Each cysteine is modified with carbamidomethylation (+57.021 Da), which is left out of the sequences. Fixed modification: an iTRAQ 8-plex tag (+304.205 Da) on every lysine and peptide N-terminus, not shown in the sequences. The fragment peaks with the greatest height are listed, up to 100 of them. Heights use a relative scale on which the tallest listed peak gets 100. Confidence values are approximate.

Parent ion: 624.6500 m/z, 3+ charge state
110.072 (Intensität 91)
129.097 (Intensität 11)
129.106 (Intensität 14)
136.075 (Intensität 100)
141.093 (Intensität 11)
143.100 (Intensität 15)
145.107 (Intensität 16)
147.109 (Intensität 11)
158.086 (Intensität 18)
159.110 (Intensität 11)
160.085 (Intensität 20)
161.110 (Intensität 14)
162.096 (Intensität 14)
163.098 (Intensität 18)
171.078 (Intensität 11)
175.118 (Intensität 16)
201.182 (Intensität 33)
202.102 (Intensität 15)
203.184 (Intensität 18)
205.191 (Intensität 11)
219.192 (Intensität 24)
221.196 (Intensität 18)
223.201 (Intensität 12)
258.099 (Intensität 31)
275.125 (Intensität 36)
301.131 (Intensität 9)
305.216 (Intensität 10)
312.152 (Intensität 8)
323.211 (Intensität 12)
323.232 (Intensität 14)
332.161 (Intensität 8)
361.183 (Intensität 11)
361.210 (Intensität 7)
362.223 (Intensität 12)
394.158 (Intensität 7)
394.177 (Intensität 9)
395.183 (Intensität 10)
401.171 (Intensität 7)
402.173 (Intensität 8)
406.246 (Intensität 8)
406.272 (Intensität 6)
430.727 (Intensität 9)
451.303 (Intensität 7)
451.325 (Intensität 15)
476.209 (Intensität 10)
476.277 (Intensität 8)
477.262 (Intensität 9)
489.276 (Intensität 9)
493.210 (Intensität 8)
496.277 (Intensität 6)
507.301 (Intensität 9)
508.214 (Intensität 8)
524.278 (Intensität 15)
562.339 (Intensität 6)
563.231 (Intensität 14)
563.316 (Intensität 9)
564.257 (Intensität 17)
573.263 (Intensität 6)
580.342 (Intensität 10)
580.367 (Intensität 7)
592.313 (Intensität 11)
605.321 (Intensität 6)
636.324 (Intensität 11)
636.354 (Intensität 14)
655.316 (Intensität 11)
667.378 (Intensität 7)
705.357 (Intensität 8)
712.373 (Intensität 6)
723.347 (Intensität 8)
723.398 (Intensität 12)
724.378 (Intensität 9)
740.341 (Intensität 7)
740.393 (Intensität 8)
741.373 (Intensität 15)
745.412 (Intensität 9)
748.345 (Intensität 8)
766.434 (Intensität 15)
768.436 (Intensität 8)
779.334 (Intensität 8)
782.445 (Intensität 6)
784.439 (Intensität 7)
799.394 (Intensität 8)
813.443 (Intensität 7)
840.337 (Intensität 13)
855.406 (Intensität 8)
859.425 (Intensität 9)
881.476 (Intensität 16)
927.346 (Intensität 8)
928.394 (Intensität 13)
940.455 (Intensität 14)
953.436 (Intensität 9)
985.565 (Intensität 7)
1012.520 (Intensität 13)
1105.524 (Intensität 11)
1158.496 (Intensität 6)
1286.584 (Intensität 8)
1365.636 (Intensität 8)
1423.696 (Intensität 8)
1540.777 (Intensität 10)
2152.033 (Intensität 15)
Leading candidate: TTESHMDWEK [confident]
Theoretical neutral mass: 1870.9345 Da
Intensity explained: 17%
Backbone bonds with an ion: 8 of 9
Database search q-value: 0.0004
Precursor neutral mass: 1870.928 Da
Order not fixed by the main ion series: T1-T2
Explained peaks:
110.07: imm. H
305.22: cleaved tag
430.73: b5^2
451.33: y1
507.30: b2
562.34: y2-18
580.37: y2
636.35: b3
723.40: b4
766.43: y3
881.48: y4
1012.52: y5
1365.64: y8

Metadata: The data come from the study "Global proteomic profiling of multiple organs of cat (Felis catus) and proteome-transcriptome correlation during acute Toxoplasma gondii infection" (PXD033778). Source species: Felis catus. Conditions of this sample: time: 7 days post-infection. Digestion was done with trypsin. Instrument for these spectra: TripleTOF 5600.